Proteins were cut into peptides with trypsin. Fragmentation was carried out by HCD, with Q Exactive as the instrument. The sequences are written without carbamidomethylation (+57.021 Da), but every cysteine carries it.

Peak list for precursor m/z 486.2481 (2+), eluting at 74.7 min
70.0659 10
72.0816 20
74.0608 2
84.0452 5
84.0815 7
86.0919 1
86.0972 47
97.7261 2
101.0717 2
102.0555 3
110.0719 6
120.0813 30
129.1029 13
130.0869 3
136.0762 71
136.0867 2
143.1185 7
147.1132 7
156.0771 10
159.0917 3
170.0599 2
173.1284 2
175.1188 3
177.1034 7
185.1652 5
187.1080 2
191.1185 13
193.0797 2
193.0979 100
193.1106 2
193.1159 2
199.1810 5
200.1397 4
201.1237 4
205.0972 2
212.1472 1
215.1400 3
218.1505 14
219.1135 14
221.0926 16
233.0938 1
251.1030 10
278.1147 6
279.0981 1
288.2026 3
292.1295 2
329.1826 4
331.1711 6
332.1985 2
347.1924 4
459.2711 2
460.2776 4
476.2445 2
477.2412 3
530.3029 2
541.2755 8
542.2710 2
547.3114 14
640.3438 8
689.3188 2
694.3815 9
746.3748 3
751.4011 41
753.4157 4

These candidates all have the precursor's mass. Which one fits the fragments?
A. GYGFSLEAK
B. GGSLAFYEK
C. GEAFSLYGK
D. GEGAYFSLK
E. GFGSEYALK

Answer: A
The b and y ion matches total 9 for A, 1 for B, 1 for C, 2 for D and 2 for E.

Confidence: 0.99
Fragment assignments:
84.0452	imm(E-H2O)
84.0815	imm(K-NH3)
86.0972	imm(L/I)
102.0555	imm(E)
120.0813	imm(F)
129.1029	y1-H2O
130.0869	y1-NH3
136.0762	imm(Y)
147.1132	y1
177.1034	GF-CO internal
193.0979	a2
200.1397	y2-H2O
201.1237	y2-NH3
205.0972	GF internal
218.1505	y2
221.0926	b2
278.1147	b3
292.1295	GFS internal
329.1826	y3-H2O
347.1924	y3
460.2776	y4
477.2412	parent-H2O++
547.3114	y5
694.3815	y6
751.4011	y7